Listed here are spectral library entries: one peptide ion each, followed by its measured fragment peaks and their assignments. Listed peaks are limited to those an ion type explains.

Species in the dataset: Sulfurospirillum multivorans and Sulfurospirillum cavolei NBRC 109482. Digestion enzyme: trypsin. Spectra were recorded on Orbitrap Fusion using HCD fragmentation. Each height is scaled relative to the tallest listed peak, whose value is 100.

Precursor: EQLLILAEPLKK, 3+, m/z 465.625
> x=129.102 y=40 y1-H2O
> x=130.086 y=6 y1-NH3
> x=147.113 y=12 y1
> x=157.134 y=10 internal LA-CO
> x=173.092 y=7 internal AE-CO
> x=183.149 y=9 internal PL-CO
> x=185.129 y=15 internal LA
> x=199.181 y=83 internal LL-CO
> x=201.087 y=9 internal AE
> x=211.144 y=12 internal PL
> x=227.176 y=61 internal LL
> x=240.098 y=56 b2-H2O
> x=241.082 y=4 b2-NH3
> x=242.187 y=9 internal LK
> x=243.176 y=11 y4^2+
> x=257.197 y=6 y2-H2O
> x=258.109 y=17 b2
> x=275.208 y=26 y2
> x=298.140 y=5 internal AEP
> x=298.213 y=4 internal ILA
> x=298.692 y=9 y5-H2O^2+
> x=314.171 y=5 internal LAE
> x=339.239 y=33 internal PLK
> x=340.260 y=12 internal LLI
> x=343.216 y=3 y6^2+
> x=353.182 y=59 b3-H2O
> x=371.193 y=23 b3
> x=388.292 y=7 y3
> x=399.758 y=20 y7^2+
> x=411.224 y=5 internal LAEP
> x=456.283 y=3 a4
> x=456.301 y=13 y8^2+
> x=467.251 y=3 b4-NH3
> x=467.335 y=4 y4-H2O
> x=468.283 y=3 internal EPLK
> x=484.277 y=19 b4
> x=485.345 y=100 y4
> x=512.843 y=7 y9^2+
> x=569.386 y=3 y10^2+
> x=579.351 y=6 b5-H2O
> x=596.378 y=19 y5-H2O
> x=597.362 y=10 b5
> x=614.389 y=23 y5
> x=667.415 y=4 y6-H2O
> x=685.426 y=96 y6
> x=710.446 y=4 b6
> x=798.510 y=79 y7
> x=911.595 y=25 y8
> x=1024.678 y=3 y9
Confidence: secure, 99%

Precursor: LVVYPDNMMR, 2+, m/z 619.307
> x=136.076 y=15 Y immonium
> x=171.149 y=2 internal VV-CO
> x=175.119 y=5 y1
> x=185.165 y=54 a2
> x=199.144 y=2 internal VV
> x=213.087 y=1 internal PD
> x=213.160 y=70 b2
> x=235.144 y=15 internal VY-CO
> x=263.139 y=5 internal VY
> x=306.160 y=1 y2
> x=312.228 y=21 b3
> x=327.130 y=2 internal PDN
> x=382.165 y=24 y6^2+
> x=437.201 y=1 y3
> x=458.171 y=1 internal PDNM
> x=463.697 y=7 y7^2+
> x=534.218 y=1 y4-NH3
> x=551.244 y=23 y4
> x=649.244 y=2 y5-NH3
> x=666.271 y=8 y5
> x=746.297 y=4 y6-NH3
> x=763.324 y=100 y6
> x=909.361 y=2 y7-NH3
> x=926.388 y=48 y7
> x=1008.431 y=1 y8-NH3
> x=1025.456 y=60 y8
> x=1124.524 y=3 y9
Confidence: secure, 99%

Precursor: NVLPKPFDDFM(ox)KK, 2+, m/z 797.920
> x=120.081 y=30 F immonium
> x=129.102 y=67 y1-H2O
> x=130.086 y=11 y1-NH3
> x=147.113 y=19 y1
> x=186.124 y=48 a2
> x=214.119 y=100 b2
> x=275.208 y=7 y2
> x=327.203 y=24 b3
> x=339.239 y=8 internal LPK
> x=522.248 y=11 y8^2+
> x=569.311 y=7 y4
> x=586.293 y=7 y9^2+
> x=602.822 y=6 y10-CH4SO^2+
> x=634.822 y=26 y10^2+
> x=659.365 y=8 y11-CH4SO^2+
> x=684.338 y=6 y5
> x=691.364 y=18 y11^2+
> x=765.920 y=27 precursor-CH4SO^2+
> x=789.413 y=10 precursor-NH3^2+
> x=979.489 y=29 y8-CH4SO
> x=1043.488 y=51 y8
> x=1204.637 y=38 y10-CH4SO
> x=1268.636 y=56 y10
Confidence: secure, 99%